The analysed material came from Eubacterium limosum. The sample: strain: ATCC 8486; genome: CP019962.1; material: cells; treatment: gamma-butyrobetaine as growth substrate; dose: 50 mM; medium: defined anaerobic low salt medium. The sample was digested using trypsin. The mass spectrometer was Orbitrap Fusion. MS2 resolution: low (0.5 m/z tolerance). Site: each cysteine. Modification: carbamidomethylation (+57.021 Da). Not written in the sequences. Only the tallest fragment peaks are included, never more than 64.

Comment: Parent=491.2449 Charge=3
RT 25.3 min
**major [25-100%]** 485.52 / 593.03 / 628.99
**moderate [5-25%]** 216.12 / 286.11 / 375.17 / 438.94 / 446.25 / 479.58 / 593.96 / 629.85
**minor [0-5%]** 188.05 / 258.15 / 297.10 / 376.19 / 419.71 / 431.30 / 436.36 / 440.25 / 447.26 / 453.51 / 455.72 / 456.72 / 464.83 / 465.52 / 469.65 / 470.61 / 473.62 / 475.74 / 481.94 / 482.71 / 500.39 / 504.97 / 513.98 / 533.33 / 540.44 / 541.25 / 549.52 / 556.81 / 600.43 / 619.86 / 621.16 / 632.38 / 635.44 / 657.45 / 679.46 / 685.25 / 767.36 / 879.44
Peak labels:
mz,ion
375.17,y3 +AER
446.25,y4 +A
593.03,y5 +F
556.81,y9^2
600.43,y10^2 +S
628.99,y11^2 +G
216.12,b2 +NT
513.98,b9^2
549.52,b10^2 +A
286.11,y2-H2O
619.86,y11-H2O^2
540.44,b10-H2O^2
485.52,parent-H2O^3
376.19,y3 iso1
447.26,y4 iso1
593.96,y5 iso1
Interpretation: NTGSIKYDFAAER
Est. probability: 99%
Modifications: none
Calculated monoisotopic mass: 1470.7103 Da
Precursor error: +1.7 ppm
Backbone bonds with an ion: 6 of 12
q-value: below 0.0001
Order taken from the database: N1-T2, I5-D8, A11-R13